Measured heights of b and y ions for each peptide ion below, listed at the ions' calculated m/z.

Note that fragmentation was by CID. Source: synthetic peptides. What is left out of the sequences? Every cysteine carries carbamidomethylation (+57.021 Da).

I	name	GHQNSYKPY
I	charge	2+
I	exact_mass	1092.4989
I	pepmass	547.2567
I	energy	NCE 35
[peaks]
mz 195.088 abund 10 b2
mz 279.134 abund 999 y2
mz 323.146 abund 80 b3
mz 407.229 abund 140 y3
mz 408.193 abund 30 b7++
mz 437.189 abund 120 b4
mz 450.217 abund 10 y7++
mz 456.720 abund 260 b8++
mz 518.746 abund 10 y8++
mz 524.221 abund 180 b5
mz 570.292 abund 40 y4
mz 657.324 abund 100 y5
mz 687.284 abund 440 b6
mz 771.367 abund 160 y6
mz 815.379 abund 989 b7
mz 899.426 abund 30 y7

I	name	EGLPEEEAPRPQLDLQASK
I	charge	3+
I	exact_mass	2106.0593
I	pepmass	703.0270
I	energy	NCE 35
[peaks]
mz 300.155 abund 20 b3
mz 578.328 abund 10 y10++
mz 603.293 abund 999 b11++
mz 626.854 abund 210 y11++
mz 662.373 abund 130 y12++
mz 726.894 abund 90 y13++
mz 791.415 abund 110 y14++
mz 855.373 abund 30 b8
mz 904.463 abund 490 y16++

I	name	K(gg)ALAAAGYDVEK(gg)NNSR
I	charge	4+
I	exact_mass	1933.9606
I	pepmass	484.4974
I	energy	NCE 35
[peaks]
mz 175.119 abund 10 y1
mz 188.601 abund 10 y3++
mz 214.137 abund 10 b3++
mz 249.655 abund 20 b4++
mz 262.151 abund 20 y2
mz 285.174 abund 60 b5++
mz 314.182 abund 40 b2
mz 320.692 abund 190 b6++
mz 349.203 abund 100 b7++
mz 366.691 abund 50 y5++
mz 376.194 abund 30 y3
mz 413.530 abund 100 y9+++
mz 427.266 abund 110 b3
mz 431.212 abund 90 y6++
mz 432.537 abund 220 y10+++
mz 456.216 abund 400 y11+++
mz 488.248 abund 10 b9++
mz 490.237 abund 40 y4
mz 498.303 abund 110 b4
mz 503.574 abund 100 y13+++
mz 520.599 abund 70 b13+++
mz 538.260 abund 310 y8++
mz 541.269 abund 30 y14+++
mz 558.613 abund 40 b14+++
mz 564.948 abund 30 y15+++
mz 569.341 abund 300 b5
mz 587.624 abund 20 b15+++
mz 602.304 abund 50 b11++
mz 619.792 abund 220 y9++
mz 640.378 abund 120 b6
mz 648.302 abund 999 y10++
mz 683.821 abund 210 y11++
mz 697.399 abund 70 b7
mz 719.339 abund 100 y12++
mz 723.373 abund 10 b12++
mz 732.375 abund 30 y5
mz 754.858 abund 90 y13++
mz 860.462 abund 10 b8

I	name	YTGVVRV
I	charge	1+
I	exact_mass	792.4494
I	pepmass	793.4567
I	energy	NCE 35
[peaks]
mz 265.118 abund 60 b2
mz 274.187 abund 40 y2
mz 322.140 abund 60 b3
mz 373.256 abund 40 y3
mz 421.208 abund 210 b4
mz 472.324 abund 30 y4
mz 520.277 abund 140 b5
mz 529.346 abund 110 y5
mz 630.393 abund 60 y6
mz 676.378 abund 999 b6

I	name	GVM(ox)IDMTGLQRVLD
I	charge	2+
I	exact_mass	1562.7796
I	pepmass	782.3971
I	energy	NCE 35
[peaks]
mz 247.129 abund 30 y2
mz 304.133 abund 40 b3
mz 346.197 abund 30 y3
mz 400.735 abund 10 y7++
mz 417.217 abund 20 b4
mz 451.259 abund 20 y8++
mz 502.298 abund 110 y4
mz 532.244 abund 50 b5
mz 574.292 abund 20 y10++
mz 609.802 abund 230 b11++
mz 630.357 abund 100 y5
mz 659.336 abund 370 b12++
mz 663.284 abund 80 b6
mz 704.352 abund 130 y12++
mz 715.878 abund 939 b13++
mz 743.441 abund 110 y6
mz 753.886 abund 999 y13++
mz 764.332 abund 889 b7
mz 800.462 abund 120 y7
mz 821.353 abund 30 b8
mz 901.510 abund 60 y8
mz 934.437 abund 60 b9
mz 1032.551 abund 50 y9
mz 1062.496 abund 60 b10
mz 1147.578 abund 50 y10
mz 1218.597 abund 60 b11
mz 1260.662 abund 30 y11
mz 1317.665 abund 140 b12

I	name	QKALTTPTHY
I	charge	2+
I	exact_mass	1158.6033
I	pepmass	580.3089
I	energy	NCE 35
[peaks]
mz 489.772 abund 999 b9++
mz 517.241 abund 999 y4
mz 618.288 abund 666 y5
mz 719.336 abund 999 y6
mz 832.420 abund 333 y7
mz 903.457 abund 999 y8

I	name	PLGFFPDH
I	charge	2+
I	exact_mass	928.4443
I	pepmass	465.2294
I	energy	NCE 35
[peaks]
mz 156.077 abund 80 y1
mz 211.144 abund 270 b2
mz 268.166 abund 80 b3
mz 360.161 abund 10 y6++
mz 368.156 abund 190 y3
mz 415.234 abund 120 b4
mz 416.703 abund 50 y7++
mz 515.225 abund 230 y4
mz 562.302 abund 100 b5
mz 662.293 abund 80 y5
mz 719.315 abund 999 y6
mz 774.382 abund 120 b7
mz 832.399 abund 110 y7

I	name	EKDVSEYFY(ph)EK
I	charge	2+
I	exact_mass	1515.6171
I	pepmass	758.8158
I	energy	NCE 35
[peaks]
mz 258.145 abund 60 b2
mz 276.155 abund 50 y2
mz 373.172 abund 40 b3
mz 426.193 abund 80 b7++
mz 472.240 abund 70 b4
mz 479.683 abund 10 y6++
mz 499.727 abund 30 b8++
mz 519.185 abund 400 y3
mz 523.199 abund 50 y7++
mz 559.272 abund 20 b5
mz 630.247 abund 30 y9++
mz 666.253 abund 430 y4
mz 685.763 abund 30 b10++
mz 688.315 abund 70 b6
mz 694.294 abund 270 y10++
mz 829.317 abund 509 y5
mz 851.378 abund 60 b7
mz 958.359 abund 170 y6
mz 998.447 abund 110 b8
mz 1045.391 abund 999 y7
mz 1144.460 abund 280 y8
mz 1241.476 abund 100 b9
mz 1259.487 abund 430 y9
mz 1370.519 abund 60 b10

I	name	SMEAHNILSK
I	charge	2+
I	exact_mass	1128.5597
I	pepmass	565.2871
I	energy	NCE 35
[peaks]
mz 219.080 abund 190 b2
mz 234.145 abund 180 y2
mz 347.229 abund 180 y3
mz 348.122 abund 140 b3
mz 356.211 abund 70 y6++
mz 392.176 abund 80 b7++
mz 419.159 abund 50 b4
mz 448.718 abund 30 b8++
mz 456.251 abund 240 y8++
mz 460.313 abund 60 y4
mz 492.234 abund 20 b9++
mz 521.771 abund 160 y9++
mz 556.218 abund 999 b5
mz 574.356 abund 250 y5
mz 670.261 abund 90 b6
mz 711.415 abund 609 y6
mz 782.452 abund 539 y7
mz 783.345 abund 390 b7
mz 896.429 abund 360 b8
mz 911.495 abund 450 y8
mz 983.461 abund 150 b9

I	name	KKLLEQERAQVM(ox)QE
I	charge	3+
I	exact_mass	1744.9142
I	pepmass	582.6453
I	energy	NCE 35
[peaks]
mz 276.119 abund 70 y2
mz 423.154 abund 110 y3
mz 513.309 abund 60 b8++
mz 522.223 abund 40 y4
mz 548.827 abund 60 b9++
mz 567.764 abund 20 y9++
mz 612.857 abund 320 b10++
mz 662.391 abund 749 b11++
mz 721.319 abund 10 y6
mz 735.909 abund 999 b12++
mz 799.938 abund 569 b13++
mz 809.417 abund 30 y13++